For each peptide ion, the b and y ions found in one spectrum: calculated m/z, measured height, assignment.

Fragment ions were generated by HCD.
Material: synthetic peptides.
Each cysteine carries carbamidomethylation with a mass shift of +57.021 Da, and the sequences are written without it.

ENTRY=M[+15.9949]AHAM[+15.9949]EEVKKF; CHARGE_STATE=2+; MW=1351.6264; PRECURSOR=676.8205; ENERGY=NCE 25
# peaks
    219.080 (31) b2
    294.181 (390) y2
    356.139 (65) b3
    422.276 (96) y3
    427.176 (39) b4
    521.345 (37) y4
    567.784 (320) y9++
    574.211 (20) b5
    594.281 (999) b10++
    603.303 (79) y10++
    650.387 (23) y5
    703.254 (43) b6
    832.296 (88) b7
    926.465 (38) y7
    931.365 (251) b8
    997.502 (63) y8
    1059.460 (239) b9
    1134.561 (30) y9

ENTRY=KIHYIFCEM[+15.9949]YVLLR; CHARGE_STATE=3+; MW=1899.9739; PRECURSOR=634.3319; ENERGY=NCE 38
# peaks
    175.119 (629) y1
    242.186 (62) b2
    288.203 (261) y2
    328.200 (29) b5++
    379.245 (197) b3
    401.287 (836) y3
    401.734 (69) b6++
    481.749 (62) b7++
    500.355 (748) y4
    542.309 (214) b4
    546.271 (70) b8++
    550.267 (13) y8++
    619.788 (20) b9++
    655.393 (175) b5
    663.419 (999) y5
    802.461 (120) b6
    810.454 (122) y6
    939.497 (98) y7
    962.492 (43) b7
    1091.534 (70) b8
    1099.527 (39) y8
    1238.570 (15) b9

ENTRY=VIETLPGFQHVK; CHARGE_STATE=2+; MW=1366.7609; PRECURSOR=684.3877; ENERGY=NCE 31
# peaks
    147.113 (46) y1
    213.160 (306) b2
    246.181 (18) y2
    342.202 (92) b3
    383.240 (84) y3
    406.724 (112) y7++
    443.250 (175) b4
    463.266 (18) y8++
    511.299 (36) y4
    556.334 (17) b5
    578.311 (20) y10++
    634.854 (4) y11++
    658.367 (19) y5
    715.389 (50) y6
    812.441 (999) y7
    925.525 (81) y8
    1026.573 (105) y9
    1122.594 (5) b10
    1155.616 (150) y10
    1268.700 (4) y11

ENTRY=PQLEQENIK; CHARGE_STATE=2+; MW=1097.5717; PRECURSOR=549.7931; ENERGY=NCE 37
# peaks
    147.113 (501) y1
    226.119 (999) b2
    260.197 (161) y2
    339.203 (254) b3
    374.240 (201) y3
    468.245 (193) b4
    503.282 (151) y4
    596.304 (162) b5
    631.341 (163) y5
    725.346 (245) b6
    760.384 (183) y6
    839.389 (105) b7
    873.468 (361) y7
    1001.526 (92) y8

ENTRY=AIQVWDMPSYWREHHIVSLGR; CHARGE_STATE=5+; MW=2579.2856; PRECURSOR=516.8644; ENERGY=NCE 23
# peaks
    175.119 (4) y1
    185.128 (44) b2
    261.161 (3) y7+++
    313.187 (119) b3
    322.708 (2) y6++
    391.238 (26) y7++
    412.255 (81) b4
    432.257 (23) y4
    459.767 (12) y8++
    518.276 (9) y12+++
    531.325 (51) y5
    547.287 (52) y13+++
    579.638 (999) y14+++
    598.335 (24) b5
    623.318 (118) y15+++
    644.409 (23) y6
    661.660 (179) y16+++
    695.379 (11) y11++
    713.362 (113) b6
    723.686 (36) y17+++
    756.709 (2) y18+++
    776.910 (10) y12++
    781.468 (5) y7
    820.426 (19) y13++
    844.402 (7) b7
    868.953 (16) y14++

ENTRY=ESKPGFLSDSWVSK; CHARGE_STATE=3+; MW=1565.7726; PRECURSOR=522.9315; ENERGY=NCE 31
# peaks
    147.113 (156) y1
    173.092 (14) b3++
    234.145 (344) y2
    303.666 (13) y5++
    333.213 (236) y3
    380.205 (13) b7++
    404.695 (16) y7++
    481.235 (254) b9++
    519.293 (161) y4
    606.325 (434) y5
    611.809 (44) y11++
    646.320 (128) b6
    675.856 (52) y12++
    721.352 (395) y6
    808.384 (999) y7
    921.468 (70) y8